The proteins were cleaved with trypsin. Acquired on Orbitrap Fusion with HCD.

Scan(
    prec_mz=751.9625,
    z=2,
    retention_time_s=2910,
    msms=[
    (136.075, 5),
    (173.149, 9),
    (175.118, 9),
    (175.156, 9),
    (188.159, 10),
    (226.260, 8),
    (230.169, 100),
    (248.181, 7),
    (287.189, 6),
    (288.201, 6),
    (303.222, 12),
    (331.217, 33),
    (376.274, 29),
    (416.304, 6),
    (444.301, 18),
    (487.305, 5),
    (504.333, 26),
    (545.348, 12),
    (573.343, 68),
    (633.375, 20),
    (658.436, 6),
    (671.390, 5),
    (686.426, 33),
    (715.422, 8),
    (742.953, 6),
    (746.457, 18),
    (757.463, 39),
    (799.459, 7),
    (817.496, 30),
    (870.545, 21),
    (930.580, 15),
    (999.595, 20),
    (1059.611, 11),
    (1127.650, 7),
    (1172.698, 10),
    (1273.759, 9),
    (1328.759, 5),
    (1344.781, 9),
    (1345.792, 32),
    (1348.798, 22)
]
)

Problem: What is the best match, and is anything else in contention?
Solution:
1. [+229.1629]-TLEIALEQK[+229.1629], almost certain

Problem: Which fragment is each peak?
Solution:
376.274  y1
504.333  y2
633.375  y3
746.457  y4
817.496  y5
930.580  y6
1172.698  y8
331.217  b1
444.301  b2
573.343  b3
686.426  b4
757.463  b5
870.545  b6
999.595  b7
1127.650  b8
487.305  y2-NH3
303.222  a1
416.304  a2
545.348  a3
658.436  a4
742.953  parent-H2O++
230.169  cleaved tag

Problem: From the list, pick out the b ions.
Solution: b1, b2, b3, b4, b5, b6, b7 and b8.

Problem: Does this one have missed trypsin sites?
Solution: Count: 0.